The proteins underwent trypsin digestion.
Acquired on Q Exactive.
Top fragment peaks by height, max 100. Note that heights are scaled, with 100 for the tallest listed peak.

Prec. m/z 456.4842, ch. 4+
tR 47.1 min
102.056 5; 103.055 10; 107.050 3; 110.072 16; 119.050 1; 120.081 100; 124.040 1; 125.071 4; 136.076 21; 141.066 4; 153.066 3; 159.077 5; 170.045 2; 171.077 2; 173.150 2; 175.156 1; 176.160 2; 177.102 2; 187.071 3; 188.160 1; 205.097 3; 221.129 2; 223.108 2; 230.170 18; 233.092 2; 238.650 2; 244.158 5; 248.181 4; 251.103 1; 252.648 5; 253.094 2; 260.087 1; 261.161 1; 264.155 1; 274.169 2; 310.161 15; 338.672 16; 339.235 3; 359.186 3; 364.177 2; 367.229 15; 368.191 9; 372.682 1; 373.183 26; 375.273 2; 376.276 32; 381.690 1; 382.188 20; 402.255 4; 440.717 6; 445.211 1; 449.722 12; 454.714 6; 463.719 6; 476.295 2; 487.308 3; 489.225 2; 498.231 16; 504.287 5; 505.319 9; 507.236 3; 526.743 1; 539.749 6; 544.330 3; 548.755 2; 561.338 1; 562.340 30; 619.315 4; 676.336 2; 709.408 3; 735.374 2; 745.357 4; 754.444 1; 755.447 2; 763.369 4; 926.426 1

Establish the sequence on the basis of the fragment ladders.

The precursor sits at m/z 456.4842 with charge 4+, so the neutral mass is 1821.908 Da.

The y ladder begins at 19.018 (water plus a proton) and is read from the C-terminus:
y1 376.276: +357.258 = K(+229.16)
y2 505.319: +129.043 = E
y3 562.340: +57.021 = G
y4 709.408: +147.068 = F
Subtract the last y ion from the whole peptide (MH+): 1113.51 = a gap (residues unknown)

b series, read from the N-terminus, starting from a proton (1.007):
b1 367.229: +366.222 = H with the terminal +229.16
b2 504.287: +137.058 = H
b3 619.315: +115.028 = D
b4 676.336: +57.021 = G
b5 763.369: +87.033 = S
b6 926.426: +163.057 = Y

b 926.426 plus y 709.408 differs from the neutral mass plus two protons by 188.09 = possibly S + T

Sequence with mass gaps: (tmt)-HHDGSY[gap 188.09]FGEK(tmt).

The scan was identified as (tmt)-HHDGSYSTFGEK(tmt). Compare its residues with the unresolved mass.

Gap 188.09 -> ST (188.080)
Total: 1821.905 Da calculated, 1821.908 Da from the precursor.

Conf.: very high
Ion assignments:
102.056 immonium E
110.072 immonium H
120.081 immonium F
136.076 immonium Y
159.077 internal-GE-CO
177.102 internal-FG-CO
187.071 internal-GE
205.097 internal-FG
223.108 internal-SY-CO
230.170 intact tag
233.092 internal-SY-H2O
244.158 y2-H2O++
251.103 internal-SY
252.648 b2++
253.094 internal-HD
260.087 internal-DGS
310.161 b3++
338.672 b4++
339.235 a1
367.229 b1
373.183 b5-H2O++
376.276 y1
382.188 b5++
454.714 b6-H2O++
463.719 b6++
476.295 a2
487.308 y2-H2O
498.231 b7-H2O++
504.287 b2
505.319 y2
507.236 b7++
544.330 y3-H2O
548.755 b8-H2O++
562.340 y3
619.315 b3
676.336 b4
709.408 y4
735.374 a5
745.357 b5-H2O
763.369 b5
926.426 b6